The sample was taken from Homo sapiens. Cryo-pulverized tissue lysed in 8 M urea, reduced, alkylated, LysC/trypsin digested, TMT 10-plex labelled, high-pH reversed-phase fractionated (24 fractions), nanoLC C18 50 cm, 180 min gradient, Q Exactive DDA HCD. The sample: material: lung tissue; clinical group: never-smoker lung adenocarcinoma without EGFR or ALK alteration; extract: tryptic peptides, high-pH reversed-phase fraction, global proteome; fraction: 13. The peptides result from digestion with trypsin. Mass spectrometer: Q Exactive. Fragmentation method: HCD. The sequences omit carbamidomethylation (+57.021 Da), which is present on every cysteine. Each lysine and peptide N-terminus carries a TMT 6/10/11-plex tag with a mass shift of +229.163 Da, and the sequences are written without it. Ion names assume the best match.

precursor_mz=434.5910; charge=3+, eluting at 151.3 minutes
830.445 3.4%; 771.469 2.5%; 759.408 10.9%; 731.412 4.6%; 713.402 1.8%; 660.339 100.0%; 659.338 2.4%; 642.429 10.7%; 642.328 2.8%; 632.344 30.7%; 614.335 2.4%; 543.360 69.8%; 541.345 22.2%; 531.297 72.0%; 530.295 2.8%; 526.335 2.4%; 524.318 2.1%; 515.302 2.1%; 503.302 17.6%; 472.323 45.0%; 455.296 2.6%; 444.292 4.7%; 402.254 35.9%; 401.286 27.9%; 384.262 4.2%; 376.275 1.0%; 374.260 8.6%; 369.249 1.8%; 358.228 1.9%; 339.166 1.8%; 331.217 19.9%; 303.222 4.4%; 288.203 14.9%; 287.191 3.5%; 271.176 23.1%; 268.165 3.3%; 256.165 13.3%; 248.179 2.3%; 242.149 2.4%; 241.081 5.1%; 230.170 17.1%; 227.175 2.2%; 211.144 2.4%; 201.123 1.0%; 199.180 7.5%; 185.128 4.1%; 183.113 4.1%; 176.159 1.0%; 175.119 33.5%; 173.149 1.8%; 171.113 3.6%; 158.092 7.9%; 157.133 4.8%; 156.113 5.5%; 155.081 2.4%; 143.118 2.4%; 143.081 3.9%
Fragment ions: 175.12 -> y_1, 288.20 -> y_2, 401.29 -> y_3, 472.32 -> y_4, 543.36 -> y_5, 642.43 -> y_6, 771.47 -> y_7, 331.22 -> b_1, 402.25 -> b_2, 531.30 -> b_3, 660.34 -> b_4, 759.41 -> b_5, 830.45 -> b_6, 158.09 -> y_1-17, 271.18 -> y_2-17, 384.26 -> y_3-17, 455.30 -> y_4-17, 526.34 -> y_5-17, 642.33 -> b_4-18, 303.22 -> a_1, 374.26 -> a_2, 503.30 -> a_3, 632.34 -> a_4, 731.41 -> a_5, 143.08 -> int AA, 143.12 -> int VA-28, 157.13 -> int AL-28, 171.11 -> int VA, 185.13 -> int AL, 199.18 -> int LI-28, 227.18 -> int LI, 242.15 -> int VAA, 256.17 -> int AAL, 369.25 -> int AALI, 230.17 -> whole tag
Match: TAEEVAALIR - 0.99
Chemical formula: C54[13C]4H101N14[15N]O18
Neutral mass: 1300.751 Da
Residues the ladder does not order: none